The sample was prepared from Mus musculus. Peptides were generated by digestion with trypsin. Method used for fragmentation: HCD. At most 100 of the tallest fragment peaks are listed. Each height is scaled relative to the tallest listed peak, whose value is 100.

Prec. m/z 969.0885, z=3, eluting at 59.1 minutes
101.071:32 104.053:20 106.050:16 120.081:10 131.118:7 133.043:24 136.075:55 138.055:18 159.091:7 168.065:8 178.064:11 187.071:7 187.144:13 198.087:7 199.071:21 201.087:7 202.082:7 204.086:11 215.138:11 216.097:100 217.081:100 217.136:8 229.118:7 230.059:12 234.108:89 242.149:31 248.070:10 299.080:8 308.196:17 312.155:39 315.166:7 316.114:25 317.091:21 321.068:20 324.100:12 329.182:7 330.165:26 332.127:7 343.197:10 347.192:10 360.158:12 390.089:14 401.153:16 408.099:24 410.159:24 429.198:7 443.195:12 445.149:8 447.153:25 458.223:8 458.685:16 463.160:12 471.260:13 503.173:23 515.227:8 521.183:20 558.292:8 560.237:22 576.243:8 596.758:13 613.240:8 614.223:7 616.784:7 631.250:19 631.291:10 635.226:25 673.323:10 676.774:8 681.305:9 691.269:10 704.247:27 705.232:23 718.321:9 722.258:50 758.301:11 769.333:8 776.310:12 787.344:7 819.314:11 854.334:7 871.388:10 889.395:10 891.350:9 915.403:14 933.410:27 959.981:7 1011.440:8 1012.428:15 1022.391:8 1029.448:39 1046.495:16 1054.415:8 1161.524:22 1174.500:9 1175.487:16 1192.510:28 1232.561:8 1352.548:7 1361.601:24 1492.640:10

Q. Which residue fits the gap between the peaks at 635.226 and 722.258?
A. Observed difference: 87.032. Matching residue: serine (S). Residue mass: 87.032.

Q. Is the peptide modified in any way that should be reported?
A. Affirmative: carbamidomethylation on C1, carbamidomethylation on C2, carbamidomethylation on C11 and oxidation on M19.

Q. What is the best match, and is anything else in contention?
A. C[Carbamidomethyl]C[Carbamidomethyl]SINSPPLYC[Carbamidomethyl]SSQIDAEM[Oxidation]IDTLQS [high, 99%]

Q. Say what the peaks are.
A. 101.071 is imm Q | 104.053 is imm M | 106.050 is y1 | 133.043 is a1 | 136.075 is imm Y | 187.071 is internal DA | 187.144 is internal TL-28 | 201.087 is internal AE | 202.082 is internal NS | 215.138 is internal TL | 216.097 is y2-18 | 217.081 is y2-17 | 229.118 is internal ID | 230.059 is internal C[Carbamidomethyl]S-18 | 234.108 is y2 | 242.149 is internal QI | 248.070 is internal C[Carbamidomethyl]S | 308.196 is internal PPL | 315.166 is internal SIN | 316.114 is internal DAE | 321.068 is b2 | 324.100 is internal YC[Carbamidomethyl] | 329.182 is y3-18 | 330.165 is y3-17 | 343.197 is internal TLQ | 347.192 is y3 | 390.089 is b3-18 | 408.099 is b3 | 429.198 is internal IDAE | 458.223 is internal DTLQ | 463.160 is internal C[Carbamidomethyl]SSQ | 471.260 is internal PPLY | 503.173 is b4-18 | 521.183 is b4 | 631.291 is internal PPLYC[Carbamidomethyl] | 635.226 is b5 | 704.247 is b6-18 | 705.232 is b6-17 | 718.321 is internal PPLYC[Carbamidomethyl]S | 722.258 is b6 | 819.314 is b7 | 1011.440 is b9-18 | 1012.428 is b9-17 | 1029.448 is b9 | 1174.500 is b10-18 | 1175.487 is b10-17 | 1192.510 is b10 | 1352.548 is b11

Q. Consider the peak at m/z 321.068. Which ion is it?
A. That's b2 at m/z 321.068, in other words the first 2 residues (CC), charge 1+.

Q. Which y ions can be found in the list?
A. y1, y2 and y3.